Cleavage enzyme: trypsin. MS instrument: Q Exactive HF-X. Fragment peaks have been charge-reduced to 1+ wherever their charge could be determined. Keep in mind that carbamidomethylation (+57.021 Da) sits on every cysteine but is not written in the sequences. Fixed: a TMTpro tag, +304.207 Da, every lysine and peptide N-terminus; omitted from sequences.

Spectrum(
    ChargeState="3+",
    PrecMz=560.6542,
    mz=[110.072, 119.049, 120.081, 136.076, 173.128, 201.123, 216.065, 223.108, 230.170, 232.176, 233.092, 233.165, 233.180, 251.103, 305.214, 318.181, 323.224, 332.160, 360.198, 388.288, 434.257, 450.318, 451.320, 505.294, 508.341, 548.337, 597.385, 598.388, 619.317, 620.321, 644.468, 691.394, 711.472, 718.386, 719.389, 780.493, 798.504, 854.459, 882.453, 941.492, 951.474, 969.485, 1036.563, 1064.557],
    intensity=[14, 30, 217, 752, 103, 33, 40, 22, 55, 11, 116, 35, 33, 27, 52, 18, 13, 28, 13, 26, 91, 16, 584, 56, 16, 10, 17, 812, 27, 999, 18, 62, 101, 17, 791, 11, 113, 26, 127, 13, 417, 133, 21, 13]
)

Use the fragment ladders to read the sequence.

The precursor sits at m/z 560.6542 with charge 3+, so the neutral mass is 1678.941 Da.

y ions read from the C-terminal end; the starting point is water plus a proton (19.018):
y1 451.320: +432.302 = K(+304.21)
y2 598.388: +147.068 = F
y3 711.472: +113.084 = L/I
y4 798.504: +87.032 = S
From the last y ion to the whole peptide (MH+): 881.44 = an unread stretch

b series from the N-terminal end, starting value H+ (1.007):
b1 434.257: +433.250 = E with the terminal +304.21
b2 505.294: +71.037 = A
b3 620.321: +115.027 = D
b4 719.389: +99.068 = V
b5 882.453: +163.064 = Y
b6 969.485: +87.032 = S
Last b -> MH+ - H2O (whole peptide): 692.45 = an unread stretch

Result: EADVYSLFK, 1678.943 Da (calculated). The ladders do not distinguish L from I.

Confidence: 0.99
Assigned peaks: 620.321 = b3, 598.388 = y2, 719.389 = b4, 136.076 = imm Y, 451.320 = y1, 951.474 = b6-H2O, 120.081 = imm F, 969.485 = b6, 882.453 = b5, 233.092 = int YS-H2O, 798.504 = y4, 173.128 = int SL-CO, 711.472 = y3, 434.257 = b1, 691.394 = a4, 505.294 = b2, 305.214 = whole tag, 201.123 = int SL, 251.103 = int YS, 854.459 = a5, 223.108 = int YS-CO, 941.492 = a6, 1064.557 = b7-H2O, 780.493 = y4-H2O